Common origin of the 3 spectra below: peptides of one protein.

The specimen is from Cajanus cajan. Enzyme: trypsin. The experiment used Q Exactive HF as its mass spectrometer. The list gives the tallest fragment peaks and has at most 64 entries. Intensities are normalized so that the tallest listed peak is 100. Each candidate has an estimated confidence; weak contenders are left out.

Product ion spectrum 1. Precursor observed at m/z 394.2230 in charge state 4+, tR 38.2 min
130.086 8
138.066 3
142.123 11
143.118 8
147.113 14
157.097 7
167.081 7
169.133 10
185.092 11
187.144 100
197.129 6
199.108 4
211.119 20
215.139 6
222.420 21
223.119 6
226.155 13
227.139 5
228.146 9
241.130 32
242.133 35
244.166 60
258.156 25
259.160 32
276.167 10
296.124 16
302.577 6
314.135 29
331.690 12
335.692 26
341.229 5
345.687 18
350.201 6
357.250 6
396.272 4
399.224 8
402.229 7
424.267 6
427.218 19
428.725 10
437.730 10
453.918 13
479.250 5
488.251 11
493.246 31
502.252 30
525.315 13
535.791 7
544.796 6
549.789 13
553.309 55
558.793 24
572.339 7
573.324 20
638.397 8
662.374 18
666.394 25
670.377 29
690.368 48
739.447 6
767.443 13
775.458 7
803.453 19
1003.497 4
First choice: TIARPVEHPSELPK
Match confidence: very strong
Fragment matches:
y1-NH3	130.086
y1	147.113
a2	187.144
b2-H2O	197.129
b2	215.139
y2-H2O	226.155
y2-NH3	227.139
y2	244.166
internal-PSE-H2O	296.124
internal-PSE	314.135
y6++	335.692
internal-IAR	341.229
y3	357.250
b4-H2O	424.267
internal-PSEL	427.218
y12+++	453.918
b10-H2O++	535.791
b10++	544.796
y5	573.324
b6	638.397
y6	670.377
a7	739.447
b7	767.443

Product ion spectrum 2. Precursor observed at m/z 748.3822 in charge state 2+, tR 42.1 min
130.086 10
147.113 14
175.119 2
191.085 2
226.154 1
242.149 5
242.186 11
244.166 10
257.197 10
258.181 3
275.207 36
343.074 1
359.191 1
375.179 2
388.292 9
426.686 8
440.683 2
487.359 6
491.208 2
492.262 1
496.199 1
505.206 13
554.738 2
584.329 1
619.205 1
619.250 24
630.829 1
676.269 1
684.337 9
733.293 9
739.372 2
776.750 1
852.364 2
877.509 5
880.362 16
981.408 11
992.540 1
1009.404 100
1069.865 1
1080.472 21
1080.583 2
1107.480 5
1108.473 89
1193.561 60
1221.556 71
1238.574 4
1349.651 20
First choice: SMREDGGFEVIKK
Match confidence: very strong
Fragment matches:
y1-NH3	130.086
y1	147.113
a2	191.085
internal-IK	242.186
y2-H2O	257.197
y2-NH3	258.181
y2	275.207
b3	375.179
y3	388.292
b8++	440.683
y4	487.359
b9-H2O++	496.199
b9++	505.206
b10++	554.738
b5	619.250
y11-NH3++	630.829
b6	676.269
b7	733.293
parent-H2O++	739.372
a8	852.364
y8	877.509
b8	880.362
a9	981.408
y9	992.540
b9	1009.404
a10	1080.472
b10	1108.473
a11	1193.561
b11	1221.556
b12	1349.651

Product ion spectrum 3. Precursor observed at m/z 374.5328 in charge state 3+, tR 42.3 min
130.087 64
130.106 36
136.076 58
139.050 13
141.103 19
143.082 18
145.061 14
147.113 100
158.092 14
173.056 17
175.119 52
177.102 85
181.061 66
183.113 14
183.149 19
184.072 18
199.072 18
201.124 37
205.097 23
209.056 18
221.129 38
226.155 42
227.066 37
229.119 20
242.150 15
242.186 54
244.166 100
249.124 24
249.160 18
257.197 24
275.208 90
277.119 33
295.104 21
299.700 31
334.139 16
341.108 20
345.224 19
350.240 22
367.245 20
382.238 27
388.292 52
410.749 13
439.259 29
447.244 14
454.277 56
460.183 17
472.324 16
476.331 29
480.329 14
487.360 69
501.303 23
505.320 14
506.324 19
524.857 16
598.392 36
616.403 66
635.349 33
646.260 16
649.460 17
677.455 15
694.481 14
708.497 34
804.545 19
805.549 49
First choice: EDGGFEVIKK
Match confidence: very strong
Fragment matches:
y1-NH3	130.087
y1	147.113
b2-H2O	227.066
y2-H2O	257.197
y2	275.208
y5-H2O++	299.700
internal-GFE	334.139
b4-H2O	341.108
y6++	382.238
y3	388.292
y7++	410.749
y8++	439.259
y4	487.360
y5-H2O	598.392
y5	616.403

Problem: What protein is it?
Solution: Glutamine synthetase (KK1_005408, A0A151U0G8).

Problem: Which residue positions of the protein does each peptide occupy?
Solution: TIARPVEHPSELPK (99-112), SMREDGGFEVIKK (316-328), EDGGFEVIKK (319-328).

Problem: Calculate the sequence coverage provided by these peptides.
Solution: 6% of the protein: 27 of 432 residues.